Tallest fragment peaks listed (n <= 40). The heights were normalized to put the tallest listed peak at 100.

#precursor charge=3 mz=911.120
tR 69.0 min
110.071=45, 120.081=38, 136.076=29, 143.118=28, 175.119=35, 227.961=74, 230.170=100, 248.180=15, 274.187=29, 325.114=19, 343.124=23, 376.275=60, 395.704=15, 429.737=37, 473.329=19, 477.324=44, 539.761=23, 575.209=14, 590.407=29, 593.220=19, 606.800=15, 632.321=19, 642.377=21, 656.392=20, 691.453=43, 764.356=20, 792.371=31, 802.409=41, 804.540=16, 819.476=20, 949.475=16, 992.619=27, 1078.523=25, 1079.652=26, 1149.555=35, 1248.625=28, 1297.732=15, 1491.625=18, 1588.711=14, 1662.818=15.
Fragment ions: imm(H) 110.071, imm(F) 120.081, y1 175.119, cleaved tag 230.170, b4 642.377, y7-CH4SO 792.371, b5 802.409, b6 949.475, b7 1078.523, b8 1149.555, b9 1248.625
Assignment: [+229.1629]-INNAC[+57.0215]FEAVVVTNTIPQDGHM[+15.9949]R
Certainty: 90%
Molecular formula: C113[13C]4H188N33[15N]O37S2 | Calculated mass: 2730.3421 Da | Intensity explained: 36% | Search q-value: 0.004

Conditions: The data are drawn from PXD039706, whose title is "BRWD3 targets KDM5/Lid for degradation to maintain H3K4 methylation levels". Species of origin: Drosophila melanogaster. Sample details: material: embryos; time: 18-24 h after egg laying; extract: anti-HA immunoprecipitation; mixed conditions: BRWD3-HA IP and Oregon-R control IP, 3 replicates each. The proteins were cleaved with trypsin. For these measurements the instrument was Orbitrap Fusion and fragmentation was done by HCD.